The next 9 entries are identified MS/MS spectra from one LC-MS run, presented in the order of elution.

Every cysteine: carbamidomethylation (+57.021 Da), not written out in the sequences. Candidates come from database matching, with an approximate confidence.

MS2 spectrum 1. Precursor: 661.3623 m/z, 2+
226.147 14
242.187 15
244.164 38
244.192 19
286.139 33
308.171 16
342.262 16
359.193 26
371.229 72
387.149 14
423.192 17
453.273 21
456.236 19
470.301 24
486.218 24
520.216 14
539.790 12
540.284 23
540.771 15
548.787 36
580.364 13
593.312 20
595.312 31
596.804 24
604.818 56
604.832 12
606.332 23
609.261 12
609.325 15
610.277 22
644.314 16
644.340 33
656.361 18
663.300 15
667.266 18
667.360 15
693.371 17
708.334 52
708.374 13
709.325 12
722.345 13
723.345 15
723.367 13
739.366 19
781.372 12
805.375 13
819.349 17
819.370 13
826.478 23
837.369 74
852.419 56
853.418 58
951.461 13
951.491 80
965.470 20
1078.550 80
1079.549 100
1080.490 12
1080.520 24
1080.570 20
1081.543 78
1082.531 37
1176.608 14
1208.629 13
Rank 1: LKEVADAVHDPK, 0.99
Intensity explained: 48%
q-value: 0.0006
Residues whose order the peaks leave open: P11-K12
Assignments:
242.187,b2
244.164,y2
286.139,internal VAD
308.171,internal AVH
359.193,y3
371.229,b3
453.273,b4-NH3
470.301,b4
539.790,b10^2+
540.771,y10^2+
595.312,y5
604.818,y11^2+
656.361,b6
781.372,y7
826.478,b8
852.419,y8
853.418,y8 isotope
951.491,y9
1078.550,b10
1079.549,b10 isotope
1080.520,y10
1208.629,y11

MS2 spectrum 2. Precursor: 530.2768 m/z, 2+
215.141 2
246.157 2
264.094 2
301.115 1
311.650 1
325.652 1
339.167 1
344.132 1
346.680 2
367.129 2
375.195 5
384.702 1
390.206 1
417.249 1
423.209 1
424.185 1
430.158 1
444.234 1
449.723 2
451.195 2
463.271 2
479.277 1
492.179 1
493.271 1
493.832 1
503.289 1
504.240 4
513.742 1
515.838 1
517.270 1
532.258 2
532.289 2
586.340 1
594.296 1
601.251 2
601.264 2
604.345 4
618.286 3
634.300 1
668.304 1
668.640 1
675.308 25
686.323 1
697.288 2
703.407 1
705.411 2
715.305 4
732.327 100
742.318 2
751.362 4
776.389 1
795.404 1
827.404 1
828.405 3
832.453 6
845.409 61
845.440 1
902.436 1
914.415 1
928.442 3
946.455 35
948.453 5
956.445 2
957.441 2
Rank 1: ITLGGNEEAR, 0.99
Intensity explained: 75%
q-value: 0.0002
Residues whose order the peaks leave open: A9-R10
Assignments:
215.141,b2
246.157,y2
301.115,internal GNE
375.195,y3
423.209,y8^2+
430.158,internal GNEE
504.240,y4
601.264,y5-NH3
618.286,y5
675.308,y6
715.305,y7-NH3
732.327,y7
827.404,y8-H2O
845.409,y8
928.442,y9-H2O
946.455,y9

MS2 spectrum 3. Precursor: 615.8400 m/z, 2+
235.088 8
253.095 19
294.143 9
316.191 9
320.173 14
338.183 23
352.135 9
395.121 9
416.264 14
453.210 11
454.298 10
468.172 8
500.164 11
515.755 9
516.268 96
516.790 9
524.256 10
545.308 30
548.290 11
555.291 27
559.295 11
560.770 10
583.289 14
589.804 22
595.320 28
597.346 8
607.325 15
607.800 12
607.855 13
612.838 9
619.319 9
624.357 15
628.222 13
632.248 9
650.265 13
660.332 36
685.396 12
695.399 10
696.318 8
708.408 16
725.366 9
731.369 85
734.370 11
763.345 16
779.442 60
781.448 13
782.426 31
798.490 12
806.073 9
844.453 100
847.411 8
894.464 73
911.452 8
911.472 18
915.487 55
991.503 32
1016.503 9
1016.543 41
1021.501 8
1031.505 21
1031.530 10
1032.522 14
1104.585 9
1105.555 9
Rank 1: LTTALADEQIR, 0.99
Intensity explained: 31%
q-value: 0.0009
Residues whose order the peaks leave open: Q9-R11
Assignments:
316.191,b3
416.264,y3
545.308,y4
559.295,y10^2+
607.325,prec-NH3^2+
660.332,y5
731.369,y6
844.453,y7
915.487,y8
1016.543,y9

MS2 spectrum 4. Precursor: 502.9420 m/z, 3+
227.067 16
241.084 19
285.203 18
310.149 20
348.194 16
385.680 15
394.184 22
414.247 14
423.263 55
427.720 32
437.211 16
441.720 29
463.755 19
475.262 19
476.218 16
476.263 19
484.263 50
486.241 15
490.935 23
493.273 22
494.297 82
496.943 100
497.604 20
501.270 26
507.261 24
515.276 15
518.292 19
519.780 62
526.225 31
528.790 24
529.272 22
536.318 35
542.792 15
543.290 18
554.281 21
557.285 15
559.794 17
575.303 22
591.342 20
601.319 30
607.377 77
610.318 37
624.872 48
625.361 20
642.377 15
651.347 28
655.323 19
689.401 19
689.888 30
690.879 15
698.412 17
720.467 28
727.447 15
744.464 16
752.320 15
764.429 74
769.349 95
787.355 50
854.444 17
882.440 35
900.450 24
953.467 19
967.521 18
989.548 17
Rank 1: EEERKDLIAYLK, 0.99
Intensity explained: 46%
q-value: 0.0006
Residues whose order the peaks leave open: E3-D6, Y10-K12
Assignments:
241.084,b2-H2O
285.203,internal RK
348.194,internal IAY
394.184,b6^2+
414.247,internal ERK
423.263,y3
441.720,b7-H2O^2+
494.297,y4
496.943,prec-H2O^3+
507.261,b8^2+
526.225,b4-H2O
529.272,internal ERKD
542.792,b9^2+
543.290,internal EERK
607.377,y5
624.872,y10^2+
689.401,y11^2+
720.467,y6
769.349,b6-H2O
787.355,b6
882.440,b7-H2O
900.450,b7

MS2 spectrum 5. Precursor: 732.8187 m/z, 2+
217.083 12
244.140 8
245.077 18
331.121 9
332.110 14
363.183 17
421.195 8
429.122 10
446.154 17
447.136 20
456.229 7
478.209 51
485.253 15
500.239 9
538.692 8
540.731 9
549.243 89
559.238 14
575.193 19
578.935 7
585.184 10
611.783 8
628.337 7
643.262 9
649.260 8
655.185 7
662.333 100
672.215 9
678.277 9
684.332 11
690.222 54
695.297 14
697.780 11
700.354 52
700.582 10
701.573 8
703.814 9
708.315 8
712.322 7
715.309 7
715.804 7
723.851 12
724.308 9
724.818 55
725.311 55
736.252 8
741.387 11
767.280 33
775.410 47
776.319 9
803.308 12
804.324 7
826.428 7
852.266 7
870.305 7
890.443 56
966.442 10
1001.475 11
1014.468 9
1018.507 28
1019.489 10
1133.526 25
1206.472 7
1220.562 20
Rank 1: DESDQDLLADMGR, 0.99
Intensity explained: 54%
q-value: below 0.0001
Residues whose order the peaks leave open: D1-E2, M11-R13
Assignments:
217.083,a2
245.077,b2
332.110,b3
363.183,y3
429.122,b4-H2O
446.154,internal SDQD
447.136,b4
478.209,y4
549.243,y5
575.193,b5
662.333,y6
672.215,b6-H2O
690.222,b6
724.308,prec-NH3^2+
775.410,y7
803.308,b7
890.443,y8
1001.475,y9-NH3
1018.507,y9
1133.526,y10
1220.562,y11

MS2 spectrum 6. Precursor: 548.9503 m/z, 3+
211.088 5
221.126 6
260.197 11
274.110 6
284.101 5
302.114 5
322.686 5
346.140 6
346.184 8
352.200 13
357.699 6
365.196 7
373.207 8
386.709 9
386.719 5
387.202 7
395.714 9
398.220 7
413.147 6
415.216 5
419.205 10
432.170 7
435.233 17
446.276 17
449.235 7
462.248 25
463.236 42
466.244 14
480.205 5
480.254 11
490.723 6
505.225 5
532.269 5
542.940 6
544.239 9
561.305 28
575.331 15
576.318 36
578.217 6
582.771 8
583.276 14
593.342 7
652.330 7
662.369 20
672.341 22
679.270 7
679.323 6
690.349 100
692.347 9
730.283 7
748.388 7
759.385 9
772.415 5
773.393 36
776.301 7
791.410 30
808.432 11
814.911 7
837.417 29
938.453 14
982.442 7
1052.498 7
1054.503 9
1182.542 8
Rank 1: QLTHLNTFEDWLK, 0.99
Intensity explained: 59%
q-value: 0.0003
Residues whose order the peaks leave open: Q1-H4, L12-K13
Assignments:
260.197,y2
302.114,internal DW
352.200,internal LTH
395.714,b7-H2O^2+
419.205,y6^2+
446.276,y3
462.248,b4-H2O
463.236,b4-NH3
466.244,internal THLN
480.254,b4
542.940,prec-H2O^3+
544.239,internal EDWL
561.305,y4
575.331,b5-H2O
576.318,b5-NH3
593.342,b5
672.341,y5-H2O
690.349,y5
791.410,b7-NH3
808.432,b7
837.417,y6
938.453,y7
1052.498,y8
1182.542,b10-NH3

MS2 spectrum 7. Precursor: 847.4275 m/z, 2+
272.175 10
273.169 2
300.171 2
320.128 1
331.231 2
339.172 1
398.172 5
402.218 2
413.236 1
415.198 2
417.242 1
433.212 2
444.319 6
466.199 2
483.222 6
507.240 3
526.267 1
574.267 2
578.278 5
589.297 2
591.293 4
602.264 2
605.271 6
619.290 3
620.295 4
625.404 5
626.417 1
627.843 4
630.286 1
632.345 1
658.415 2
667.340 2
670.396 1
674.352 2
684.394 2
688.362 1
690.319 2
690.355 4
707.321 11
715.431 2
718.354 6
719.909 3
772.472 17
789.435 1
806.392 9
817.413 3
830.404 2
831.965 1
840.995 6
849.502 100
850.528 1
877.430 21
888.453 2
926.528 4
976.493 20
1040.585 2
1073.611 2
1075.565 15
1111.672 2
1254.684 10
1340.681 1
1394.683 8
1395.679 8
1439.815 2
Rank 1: WVDGFIVAVEADSSAK, 0.90
Intensity explained: 24%
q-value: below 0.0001
Residues whose order the peaks leave open: W1-F5, D12-K16
Assignments:
507.240,y5
578.278,y6
605.271,b5
690.355,a6
707.321,y7
718.354,b6
806.392,y8
817.413,b7
877.430,y9
888.453,b8
976.493,y10

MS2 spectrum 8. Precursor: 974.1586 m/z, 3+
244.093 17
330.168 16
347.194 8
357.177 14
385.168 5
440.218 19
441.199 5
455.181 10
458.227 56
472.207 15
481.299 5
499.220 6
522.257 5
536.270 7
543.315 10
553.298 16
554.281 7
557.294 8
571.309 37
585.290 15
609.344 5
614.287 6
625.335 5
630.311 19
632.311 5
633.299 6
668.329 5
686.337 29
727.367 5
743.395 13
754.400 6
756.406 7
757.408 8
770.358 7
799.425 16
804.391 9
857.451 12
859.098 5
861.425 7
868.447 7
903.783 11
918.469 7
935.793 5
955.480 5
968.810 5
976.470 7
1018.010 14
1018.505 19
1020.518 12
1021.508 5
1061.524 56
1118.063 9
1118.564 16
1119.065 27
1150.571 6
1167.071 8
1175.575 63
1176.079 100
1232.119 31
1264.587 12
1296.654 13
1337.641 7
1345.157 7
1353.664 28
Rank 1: TIDQIDLSSNLIESIDEYTFEHIPK, 0.90
Intensity explained: 72%
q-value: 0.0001
Residues whose order the peaks leave open: T1-I2, S9-I12, E13-K25
Assignments:
244.093,internal DQ
330.168,b3
357.177,internal IDQ
440.218,b4-H2O
441.199,b4-NH3
458.227,b4
472.207,internal DQID
543.315,a5
553.298,b5-H2O
554.281,b5-NH3
571.309,b5
668.329,b6-H2O
686.337,b6
799.425,b7
804.391,y13^2+
868.447,b8-H2O
955.480,b9-H2O
1018.010,y17^2+
1018.505,y17^2+ isotope
1061.524,y18^2+
1118.063,y19^2+
1118.564,y19^2+ isotope
1119.065,y19^2+ 2nd isotope
1167.071,y20-NH3^2+
1175.575,y20^2+
1176.079,y20^2+ isotope
1232.119,y21^2+
1296.654,b12-NH3
1345.157,y23-NH3^2+
1353.664,y23^2+

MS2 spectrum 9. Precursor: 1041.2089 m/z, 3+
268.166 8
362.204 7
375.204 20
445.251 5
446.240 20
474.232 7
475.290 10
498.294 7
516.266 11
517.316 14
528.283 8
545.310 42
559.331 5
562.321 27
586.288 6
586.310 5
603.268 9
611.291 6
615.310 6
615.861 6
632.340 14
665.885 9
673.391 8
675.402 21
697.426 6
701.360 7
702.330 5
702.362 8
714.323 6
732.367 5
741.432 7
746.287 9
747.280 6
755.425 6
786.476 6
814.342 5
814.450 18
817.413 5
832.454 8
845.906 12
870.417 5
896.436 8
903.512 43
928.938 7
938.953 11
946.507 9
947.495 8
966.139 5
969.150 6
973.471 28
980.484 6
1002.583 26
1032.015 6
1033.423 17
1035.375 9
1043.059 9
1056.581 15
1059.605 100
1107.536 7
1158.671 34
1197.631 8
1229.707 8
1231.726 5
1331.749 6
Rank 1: LFNAVSSLNCTLRDITTGVGVDILSLGGTK, 0.90
Intensity explained: 55%
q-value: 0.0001
Residues whose order the peaks leave open: L1-N3, S7-L8, C10-G18, D22-I23, G27-K30
Assignments:
362.204,y4
375.204,b3
446.240,b4
475.290,y5
517.316,a5
528.283,b5-NH3
545.310,b5
562.321,y6
615.310,b6-NH3
632.340,b6
675.402,y7
701.360,b7-H2O
814.450,b8-H2O
832.454,b8
903.512,y9
946.507,b9
1002.583,y10
1059.605,y11
1158.671,y12

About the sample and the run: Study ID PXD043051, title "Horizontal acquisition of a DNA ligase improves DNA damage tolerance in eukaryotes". The specimen is from Adineta vaga. Bdelloid rotifer Adineta vaga was exposed to X-ray radiation and its soluble proteome was compared with non-irradiated animals at several times after irradiation. The aim was to find proteins induced by ionizing radiation, such as a horizontally acquired DNA ligase. Sample conditions: material: whole animal soluble protein extract. Peptides were generated by digestion with trypsin. Measurements were performed with timsTOF Pro as the instrument.